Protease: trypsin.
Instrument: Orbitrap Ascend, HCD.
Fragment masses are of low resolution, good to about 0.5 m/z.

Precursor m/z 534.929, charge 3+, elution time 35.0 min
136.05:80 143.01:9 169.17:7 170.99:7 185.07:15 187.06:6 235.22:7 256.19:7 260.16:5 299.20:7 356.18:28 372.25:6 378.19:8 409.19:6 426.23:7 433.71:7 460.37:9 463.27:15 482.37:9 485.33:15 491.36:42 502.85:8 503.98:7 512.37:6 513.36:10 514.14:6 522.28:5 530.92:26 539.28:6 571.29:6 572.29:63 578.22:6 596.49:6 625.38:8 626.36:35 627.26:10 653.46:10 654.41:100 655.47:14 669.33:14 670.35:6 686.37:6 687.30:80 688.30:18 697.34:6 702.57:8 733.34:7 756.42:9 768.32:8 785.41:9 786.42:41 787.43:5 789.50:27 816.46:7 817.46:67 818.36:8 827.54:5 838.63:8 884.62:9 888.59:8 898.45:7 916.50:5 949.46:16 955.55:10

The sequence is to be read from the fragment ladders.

A precursor at m/z 534.929 with charge 3+ means a neutral mass of 1601.765 Da.

Series: y; read from: C-terminus; start: water plus a proton (19.018):
y ion 185.07: +166.05 = an unread stretch
y ion 299.20: +114.13 = N
y ion 356.18: +56.98 = G
y ion 485.33: +129.15 = E
y ion 572.29: +86.96 = S
y ion 687.30: +115.01 = D
y ion 786.42: +99.12 = V
y ion 949.46: +163.04 = Y
Taking the last y ion from MH+ leaves 653.31 = an unread stretch

b-ion series, N-terminus onward, starting at 1.007 (a proton):
b ion 378.19: +377.18 = an unread stretch
b ion 491.36: +113.17 = L/I
b ion 654.41: +163.05 = Y
b ion 817.46: +163.05 = Y
b ion 916.50: +99.04 = V

Combined: (377.18 Da)LYYVDSEGN(166.05 Da). These steps give only the mass of each gap. Any L could be I.

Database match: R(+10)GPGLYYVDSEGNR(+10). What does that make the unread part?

377.18: R(+10)GPG, 377.205 by calculation
166.05: R(+10), 166.109 by calculation
The peptide's calculated mass is 1601.770 Da.

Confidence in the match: near certain
Annotated peaks: imm. Y at 136.05, y1 at 185.07, y2 at 299.20, y3 at 356.18, b4 at 378.19, b7 2+ at 409.19, y4 at 485.33, b5 at 491.36, y5 at 572.29, a6 at 626.36, b6 at 654.41, b6 iso1 at 655.47, y6-H2O at 669.33, y6 at 687.30, y6 iso1 at 688.30, y7 at 786.42, y7 iso1 at 787.43, b7 at 817.46, b7 iso1 at 818.36, b8 at 916.50, y8 at 949.46